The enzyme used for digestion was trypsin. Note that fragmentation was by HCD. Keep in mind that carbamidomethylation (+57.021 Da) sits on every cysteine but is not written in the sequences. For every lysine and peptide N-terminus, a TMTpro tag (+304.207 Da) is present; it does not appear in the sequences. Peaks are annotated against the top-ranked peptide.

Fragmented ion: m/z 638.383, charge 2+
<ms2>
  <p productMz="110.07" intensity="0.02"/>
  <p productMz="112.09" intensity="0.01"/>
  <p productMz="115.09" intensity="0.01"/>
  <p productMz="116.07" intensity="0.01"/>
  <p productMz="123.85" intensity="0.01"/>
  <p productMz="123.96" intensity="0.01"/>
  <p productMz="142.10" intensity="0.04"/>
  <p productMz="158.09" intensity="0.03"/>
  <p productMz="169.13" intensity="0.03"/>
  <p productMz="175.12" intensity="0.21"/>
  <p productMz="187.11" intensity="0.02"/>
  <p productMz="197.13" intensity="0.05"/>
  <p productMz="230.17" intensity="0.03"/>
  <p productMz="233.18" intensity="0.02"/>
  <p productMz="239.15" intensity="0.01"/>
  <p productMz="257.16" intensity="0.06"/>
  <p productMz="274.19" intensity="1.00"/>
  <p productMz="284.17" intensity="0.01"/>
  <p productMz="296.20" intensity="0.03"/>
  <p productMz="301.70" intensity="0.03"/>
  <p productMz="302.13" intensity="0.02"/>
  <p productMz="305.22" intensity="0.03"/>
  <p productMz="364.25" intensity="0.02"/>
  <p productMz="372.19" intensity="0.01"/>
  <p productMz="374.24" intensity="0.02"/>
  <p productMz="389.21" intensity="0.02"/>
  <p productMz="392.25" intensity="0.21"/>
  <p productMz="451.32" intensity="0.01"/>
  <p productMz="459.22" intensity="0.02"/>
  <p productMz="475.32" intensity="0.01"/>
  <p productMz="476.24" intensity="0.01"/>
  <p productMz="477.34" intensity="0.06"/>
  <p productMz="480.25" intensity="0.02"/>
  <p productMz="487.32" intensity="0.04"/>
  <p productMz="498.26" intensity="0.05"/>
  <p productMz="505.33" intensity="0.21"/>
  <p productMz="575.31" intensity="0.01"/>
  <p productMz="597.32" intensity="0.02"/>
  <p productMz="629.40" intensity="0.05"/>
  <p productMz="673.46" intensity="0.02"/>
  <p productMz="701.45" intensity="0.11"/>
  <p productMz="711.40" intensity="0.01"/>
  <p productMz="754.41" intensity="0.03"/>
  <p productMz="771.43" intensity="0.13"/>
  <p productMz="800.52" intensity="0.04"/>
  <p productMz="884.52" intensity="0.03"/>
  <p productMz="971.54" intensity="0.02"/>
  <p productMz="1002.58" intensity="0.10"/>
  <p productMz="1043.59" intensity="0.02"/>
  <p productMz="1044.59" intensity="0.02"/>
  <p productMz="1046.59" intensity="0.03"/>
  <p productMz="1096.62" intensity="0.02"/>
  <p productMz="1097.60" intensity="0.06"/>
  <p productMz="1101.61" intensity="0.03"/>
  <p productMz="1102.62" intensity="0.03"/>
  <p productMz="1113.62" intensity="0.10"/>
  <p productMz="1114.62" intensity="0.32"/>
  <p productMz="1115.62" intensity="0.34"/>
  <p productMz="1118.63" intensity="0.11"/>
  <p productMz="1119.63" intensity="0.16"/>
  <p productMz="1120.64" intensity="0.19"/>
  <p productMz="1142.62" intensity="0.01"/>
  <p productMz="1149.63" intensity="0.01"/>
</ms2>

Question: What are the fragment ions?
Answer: 175.12 -> y1 +R, 274.19 -> y2 +V, 389.21 -> y3 +D, 476.24 -> y4 +S, 575.31 -> y5 +V, 771.43 -> y7 +PV, 884.52 -> y8 +I, 392.25 -> b1 +S, 505.33 -> b2 +I, 701.45 -> b4 +PV, 800.52 -> b5 +V, 1002.58 -> b7 +SD, 158.09 -> y1-NH3, 257.16 -> y2-NH3, 372.19 -> y3-NH3, 459.22 -> y4-NH3, 754.41 -> y7-NH3, 487.32 -> b2-H2O, 364.25 -> a1, 477.34 -> a2, 673.46 -> a4, 169.13 -> int. PV-CO, 187.11 -> int. VS, 197.13 -> int. PV, 296.20 -> int. PVV, 302.13 -> int. VSD, 498.26 -> int. PVVSD, 597.32 -> int. PVVSDV, 112.09 -> imm R-NH3, 305.22 -> whole tag

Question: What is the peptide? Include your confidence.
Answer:
  SIPVVSDVR, probability 0.99

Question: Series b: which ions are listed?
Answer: b1, b2, b4, b5 and b7.

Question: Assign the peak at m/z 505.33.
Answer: m/z 505.33 corresponds to b2, i.e. the first 2 residues (SI), charge 1+.

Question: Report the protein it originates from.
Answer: Ribosomal RNA small subunit methyltransferase NEP1 (EMG1, Q92979), residues 179 to 187.

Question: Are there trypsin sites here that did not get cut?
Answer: Missed sites: 0.